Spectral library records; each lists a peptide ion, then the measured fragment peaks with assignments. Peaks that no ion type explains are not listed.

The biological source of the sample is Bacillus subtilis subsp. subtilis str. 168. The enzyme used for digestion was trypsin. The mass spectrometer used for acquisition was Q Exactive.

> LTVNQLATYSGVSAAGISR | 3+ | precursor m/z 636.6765
136.076 100 immonium Y
175.119 38 y1
187.144 11 a2
215.139 12 b2
432.256 37 y4
503.293 43 y5
574.327 20 y6
644.346 10 y7-NH3
661.362 71 y7
760.423 12 y8
817.446 28 y9
904.482 14 y10
Assignment confidence: 0.99

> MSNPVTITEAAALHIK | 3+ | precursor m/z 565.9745
102.055 38 immonium E
104.053 100 immonium M
110.072 42 immonium H
129.102 86 y1-H2O
130.086 35 y1-NH3
147.113 70 y1
191.085 41 a2
219.080 23 b2
260.197 22 y2
280.166 26 internal PVT-H2O
298.176 41 internal PVT
397.255 33 y3
510.342 23 y4
581.377 38 y5
652.413 27 y6
723.450 27 y7
953.544 62 y9
1167.671 39 y11
Assignment confidence: 0.99